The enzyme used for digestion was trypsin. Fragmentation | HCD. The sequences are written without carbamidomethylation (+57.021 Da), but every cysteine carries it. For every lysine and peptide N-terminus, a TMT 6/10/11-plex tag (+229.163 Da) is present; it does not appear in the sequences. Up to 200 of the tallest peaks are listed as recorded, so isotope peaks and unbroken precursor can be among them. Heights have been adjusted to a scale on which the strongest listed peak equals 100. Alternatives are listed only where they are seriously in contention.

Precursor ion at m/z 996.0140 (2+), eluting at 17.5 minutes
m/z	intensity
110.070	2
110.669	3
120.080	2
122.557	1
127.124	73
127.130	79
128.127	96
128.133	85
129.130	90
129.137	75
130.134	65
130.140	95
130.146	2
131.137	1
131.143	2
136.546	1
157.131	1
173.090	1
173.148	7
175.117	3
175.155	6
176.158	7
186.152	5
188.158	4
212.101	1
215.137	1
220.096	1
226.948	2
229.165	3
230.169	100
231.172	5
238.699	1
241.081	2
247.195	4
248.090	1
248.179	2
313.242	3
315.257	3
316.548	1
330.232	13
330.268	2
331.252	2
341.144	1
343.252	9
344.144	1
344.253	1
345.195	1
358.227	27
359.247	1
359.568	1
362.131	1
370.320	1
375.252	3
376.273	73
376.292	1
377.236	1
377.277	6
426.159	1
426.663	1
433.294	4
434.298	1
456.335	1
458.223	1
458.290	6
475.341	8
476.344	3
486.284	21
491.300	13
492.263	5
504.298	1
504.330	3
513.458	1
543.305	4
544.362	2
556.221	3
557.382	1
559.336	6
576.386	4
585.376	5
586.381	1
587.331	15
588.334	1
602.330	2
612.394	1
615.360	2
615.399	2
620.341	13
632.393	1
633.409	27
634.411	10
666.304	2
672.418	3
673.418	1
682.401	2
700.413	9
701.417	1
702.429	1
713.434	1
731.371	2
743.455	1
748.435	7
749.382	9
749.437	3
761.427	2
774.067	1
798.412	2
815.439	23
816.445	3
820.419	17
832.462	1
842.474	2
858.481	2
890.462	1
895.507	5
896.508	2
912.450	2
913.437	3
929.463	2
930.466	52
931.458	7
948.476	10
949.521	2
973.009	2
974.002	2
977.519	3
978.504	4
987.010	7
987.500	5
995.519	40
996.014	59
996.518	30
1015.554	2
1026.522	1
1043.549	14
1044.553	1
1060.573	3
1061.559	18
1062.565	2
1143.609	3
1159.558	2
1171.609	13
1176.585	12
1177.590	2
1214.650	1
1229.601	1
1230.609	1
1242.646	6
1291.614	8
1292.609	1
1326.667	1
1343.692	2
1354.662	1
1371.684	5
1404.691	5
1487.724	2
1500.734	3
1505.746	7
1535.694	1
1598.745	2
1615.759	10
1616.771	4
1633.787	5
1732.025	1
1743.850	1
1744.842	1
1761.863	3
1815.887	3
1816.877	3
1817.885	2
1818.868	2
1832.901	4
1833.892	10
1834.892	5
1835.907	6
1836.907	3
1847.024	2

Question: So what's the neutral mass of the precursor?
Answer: Using (m/z − 1.00728) × 2, the mass is 1990.013 Da.

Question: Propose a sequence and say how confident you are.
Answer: QQTLDDLQAEEDK
Posterior probability: 99%

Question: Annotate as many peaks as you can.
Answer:
  376.273 y(1) +K
  491.300 y(2) +D
  620.341 y(3) +E
  749.382 y(4) +E
  820.419 y(5) +A
  948.476 y(6) +Q
  1061.559 y(7) +L
  1176.585 y(8) +D
  1291.614 y(9) +D
  1404.691 y(10) +L
  1505.746 y(11) +T
  1633.787 y(12) +Q
  358.227 b(1) +Q
  486.284 b(2) +Q
  587.331 b(3) +T
  700.413 b(4) +L
  815.439 b(5) +D
  930.466 b(6) +D
  1043.549 b(7) +L
  1171.609 b(8) +Q
  1242.646 b(9) +A
  1371.684 b(10) +E
  1500.734 b(11) +E
  1615.759 b(12) +D
  359.247 y(1)-NH3
  602.330 y(3)-H2O
  731.371 y(4)-H2O
  1159.558 y(8)-NH3
  1487.724 y(11)-H2O
  682.401 b(4)-H2O
  798.412 b(5)-NH3
  912.450 b(6)-H2O
  913.437 b(6)-NH3
  1026.522 b(7)-NH3
  1354.662 b(10)-NH3
  330.232 a(1)
  458.290 a(2)
  559.336 a(3)
  672.418 a(4)
  1015.554 a(7)
  1143.609 a(8)
  1214.650 a(9)
  1343.692 a(10)
  987.010 precursor-H2O²⁺
  996.014 precursor²⁺
  215.137 int. TL
  344.144 int. LDD
  458.223 int. QTLD
  230.169 tag ion
  127.124 tag reporter
  127.130 tag reporter
  128.127 tag reporter
  128.133 tag reporter
  129.130 tag reporter
  129.137 tag reporter
  130.134 tag reporter
  130.140 tag reporter
  130.146 tag reporter
  131.137 tag reporter
  131.143 tag reporter
  231.172 tag ion 13C
  377.277 y(1) 13C
  588.334 b(3) 13C
  673.418 a(4) 13C
  701.417 b(4) 13C
  816.445 b(5) 13C
  996.518 precursor²⁺ 13C
  1044.553 b(7) 13C
  1062.565 y(7) 13C
  1177.590 y(8) 13C
  1292.609 y(9) 13C
  1616.771 b(12) 13C

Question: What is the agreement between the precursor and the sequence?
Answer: Computed m/z 996.0203, giving -6.3 ppm error.

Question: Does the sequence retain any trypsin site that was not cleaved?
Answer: Zero missed sites.